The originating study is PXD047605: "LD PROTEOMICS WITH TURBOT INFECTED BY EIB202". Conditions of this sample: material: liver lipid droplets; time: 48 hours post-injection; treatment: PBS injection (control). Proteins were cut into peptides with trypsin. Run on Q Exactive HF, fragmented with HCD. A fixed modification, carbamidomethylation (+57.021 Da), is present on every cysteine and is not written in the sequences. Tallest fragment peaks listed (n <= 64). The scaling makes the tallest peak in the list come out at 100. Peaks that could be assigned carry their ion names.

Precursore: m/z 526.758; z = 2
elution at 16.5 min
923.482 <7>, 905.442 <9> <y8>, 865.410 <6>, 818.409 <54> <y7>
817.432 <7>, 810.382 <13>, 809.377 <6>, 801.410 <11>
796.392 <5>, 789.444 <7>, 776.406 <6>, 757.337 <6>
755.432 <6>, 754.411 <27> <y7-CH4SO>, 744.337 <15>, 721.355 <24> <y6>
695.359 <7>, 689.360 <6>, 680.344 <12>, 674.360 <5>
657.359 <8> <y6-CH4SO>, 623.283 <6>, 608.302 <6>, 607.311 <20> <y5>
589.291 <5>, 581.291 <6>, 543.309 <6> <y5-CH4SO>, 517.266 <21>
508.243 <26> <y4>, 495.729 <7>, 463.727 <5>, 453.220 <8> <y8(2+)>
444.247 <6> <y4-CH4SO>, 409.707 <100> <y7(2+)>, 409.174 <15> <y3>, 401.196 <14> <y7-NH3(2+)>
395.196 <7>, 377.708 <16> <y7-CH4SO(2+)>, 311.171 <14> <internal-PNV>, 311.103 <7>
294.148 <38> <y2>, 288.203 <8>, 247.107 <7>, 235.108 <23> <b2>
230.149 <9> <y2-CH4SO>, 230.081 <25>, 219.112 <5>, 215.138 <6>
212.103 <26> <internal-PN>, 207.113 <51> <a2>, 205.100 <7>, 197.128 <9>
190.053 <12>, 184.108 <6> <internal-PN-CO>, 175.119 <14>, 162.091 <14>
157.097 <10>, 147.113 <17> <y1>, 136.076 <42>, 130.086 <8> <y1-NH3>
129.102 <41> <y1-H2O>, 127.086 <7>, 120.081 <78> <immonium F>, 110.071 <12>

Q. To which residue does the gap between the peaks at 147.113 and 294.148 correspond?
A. For a gap of 147.035, the match is methionine (M) with oxidation, with residue mass 147.035.

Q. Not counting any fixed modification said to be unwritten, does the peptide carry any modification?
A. Yes, the peptide is modified: oxidation on M8.

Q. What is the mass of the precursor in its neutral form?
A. Neutral mass: 1051.501 Da; formula: (m/z − 1.00728) × 2.

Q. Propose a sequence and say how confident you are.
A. FSPNVVDM(+15.99)K
Estimated confidence: confident

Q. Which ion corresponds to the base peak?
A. At m/z 409.707: y7(2+), corresponding to the last 7 residues (PNVVDMK), charge 2+.

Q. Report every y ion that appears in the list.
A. y1, y2, y3, y4, y5, y6, y7 and y8.

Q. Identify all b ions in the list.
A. b2.